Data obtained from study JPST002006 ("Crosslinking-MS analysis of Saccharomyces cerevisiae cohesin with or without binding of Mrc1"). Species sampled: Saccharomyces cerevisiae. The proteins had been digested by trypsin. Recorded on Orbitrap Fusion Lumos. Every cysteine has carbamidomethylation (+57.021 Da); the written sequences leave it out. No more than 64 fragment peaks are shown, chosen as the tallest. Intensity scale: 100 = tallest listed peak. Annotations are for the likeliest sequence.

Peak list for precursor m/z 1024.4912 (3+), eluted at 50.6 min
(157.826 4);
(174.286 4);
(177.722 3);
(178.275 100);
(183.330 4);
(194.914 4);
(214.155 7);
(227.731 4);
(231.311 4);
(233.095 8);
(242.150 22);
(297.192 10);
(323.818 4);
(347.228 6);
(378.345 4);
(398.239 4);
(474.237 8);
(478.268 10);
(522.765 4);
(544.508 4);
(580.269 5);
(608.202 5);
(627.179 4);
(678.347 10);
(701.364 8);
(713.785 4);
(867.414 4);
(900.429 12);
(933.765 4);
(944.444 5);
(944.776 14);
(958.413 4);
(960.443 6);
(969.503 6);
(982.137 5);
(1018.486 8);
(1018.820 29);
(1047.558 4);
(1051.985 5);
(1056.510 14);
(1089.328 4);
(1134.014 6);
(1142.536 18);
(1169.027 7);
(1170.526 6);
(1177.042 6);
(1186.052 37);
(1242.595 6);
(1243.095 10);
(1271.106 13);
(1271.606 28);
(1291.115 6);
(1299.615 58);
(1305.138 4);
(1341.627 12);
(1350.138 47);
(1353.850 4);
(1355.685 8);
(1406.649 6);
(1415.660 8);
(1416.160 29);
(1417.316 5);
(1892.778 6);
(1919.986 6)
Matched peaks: 347.228 (y3+), 478.268 (y4+), 969.503 (y8+), 1355.685 (y11+), 678.347 (y11++), 1056.510 (y17++), 1142.536 (y19++), 1186.052 (y20++), 1242.595 (y21++), 1271.106 (y22++), 1299.615 (y23++), 1350.138 (y24++), 242.150 (b3+), 474.237 (b5+), 701.364 (b8+), 960.443 (b11+), 1415.660 (b15+), 1051.985 (b20++), 1134.014 (y19-NH3++), 1177.042 (y20-H2O++), 1341.627 (y24-NH3++), 214.155 (a3+), 1018.486 (prec-H2O+++), 1018.820 (prec-NH3+++), 233.095 (int MT), 1243.095 (y21++ 13C), 1271.606 (y22++ 13C)
Putative IDs:
1) AGLMTGGISGDANNRWDKEEYQSLMSLK - very high
Modified residues: none; Calculated mass: 3070.4488 Da; Precursor mass error: +1.0 ppm; Share of listed intensity explained: 57%; Cleavages seen: 13 of 27; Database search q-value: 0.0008; From protein: Structural maintenance of chromosomes protein 1 (SMC1, P32908); Protein positions: 662-689; Organism: Saccharomyces cerevisiae; Order not shown by the fragments: A1-L3, G10-D11, A12-R15, W16-D17, K18-E20, Y21-L24, S26-K28